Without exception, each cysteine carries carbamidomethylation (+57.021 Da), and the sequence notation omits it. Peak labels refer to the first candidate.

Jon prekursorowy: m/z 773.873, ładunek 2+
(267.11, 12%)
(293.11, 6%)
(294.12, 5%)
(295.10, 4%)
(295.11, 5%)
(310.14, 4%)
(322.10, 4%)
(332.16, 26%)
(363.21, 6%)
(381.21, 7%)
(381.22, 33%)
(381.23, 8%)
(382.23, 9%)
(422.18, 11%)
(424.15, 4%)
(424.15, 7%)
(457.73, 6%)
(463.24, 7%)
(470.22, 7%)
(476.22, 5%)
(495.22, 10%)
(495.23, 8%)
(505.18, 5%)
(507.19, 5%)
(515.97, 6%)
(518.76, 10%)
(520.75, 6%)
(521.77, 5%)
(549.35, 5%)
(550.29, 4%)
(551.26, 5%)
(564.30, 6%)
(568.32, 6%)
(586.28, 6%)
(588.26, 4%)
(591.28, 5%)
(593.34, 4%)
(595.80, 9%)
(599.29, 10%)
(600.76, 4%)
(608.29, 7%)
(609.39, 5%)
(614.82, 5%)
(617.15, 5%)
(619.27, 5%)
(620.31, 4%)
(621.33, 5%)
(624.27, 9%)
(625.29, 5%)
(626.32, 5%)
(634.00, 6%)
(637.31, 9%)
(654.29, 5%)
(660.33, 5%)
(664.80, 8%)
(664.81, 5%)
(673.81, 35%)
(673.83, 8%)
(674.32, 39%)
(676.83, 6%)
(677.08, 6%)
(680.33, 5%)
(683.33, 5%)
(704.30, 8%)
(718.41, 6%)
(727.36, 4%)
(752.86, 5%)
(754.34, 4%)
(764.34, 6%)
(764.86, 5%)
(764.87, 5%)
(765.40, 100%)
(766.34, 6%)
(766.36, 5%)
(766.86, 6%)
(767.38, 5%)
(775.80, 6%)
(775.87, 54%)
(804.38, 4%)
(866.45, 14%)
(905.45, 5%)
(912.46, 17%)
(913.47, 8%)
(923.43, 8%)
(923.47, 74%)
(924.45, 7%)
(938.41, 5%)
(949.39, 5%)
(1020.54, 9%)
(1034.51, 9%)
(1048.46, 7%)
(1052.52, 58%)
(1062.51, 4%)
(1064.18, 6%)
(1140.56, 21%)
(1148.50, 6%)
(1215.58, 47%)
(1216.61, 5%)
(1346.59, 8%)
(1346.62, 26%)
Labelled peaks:
int(MY)	295.11
b3+	332.16
y3+	381.22
int(MYE)	424.15
b4+	495.22
y4-NH3+	550.29
y10-H2O++	599.29
y10++	608.29
b5+	624.27
y11-H2O++	664.81
y11++	673.81
y11++ isotope	674.32
b7-H2O+	764.34
parent-H2O++	764.87
y6+	765.40
y7+	866.45
y8-H2O+	905.45
y8+	923.47
y9-H2O+	1034.51
y9+	1052.52
b10-H2O+	1148.50
y10+	1215.58
y11+	1346.62
Candidate sequences:
- TVMYEGTPTWPHK (high, 99%)
PTMs: none; Formula: C71H103N17O20S; Calculated mass: 1545.7286 Da; Intensity explained: 50%; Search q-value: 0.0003; Source protein: Acetate--CoA ligase (NEF87_005086, A0ABY6HZQ2); Position in protein: 340-352; Stretches of unproven order: T1-V2, P8-W10, P11-K13

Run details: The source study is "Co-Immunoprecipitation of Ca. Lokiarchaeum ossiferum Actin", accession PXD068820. Sample from Candidatus Lokiarchaeum ossiferum. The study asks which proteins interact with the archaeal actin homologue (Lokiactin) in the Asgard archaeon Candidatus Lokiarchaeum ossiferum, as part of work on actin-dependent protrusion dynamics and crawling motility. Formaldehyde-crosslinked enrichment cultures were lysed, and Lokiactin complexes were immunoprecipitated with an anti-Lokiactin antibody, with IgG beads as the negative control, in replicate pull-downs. The sample: material: formaldehyde-crosslinked cell lysate; treatment: anti-Lokiactin antibody pull-down; extract: immunoprecipitation, on-bead digest. Digestion: trypsin. Measurements were performed with timsTOF HT as the instrument.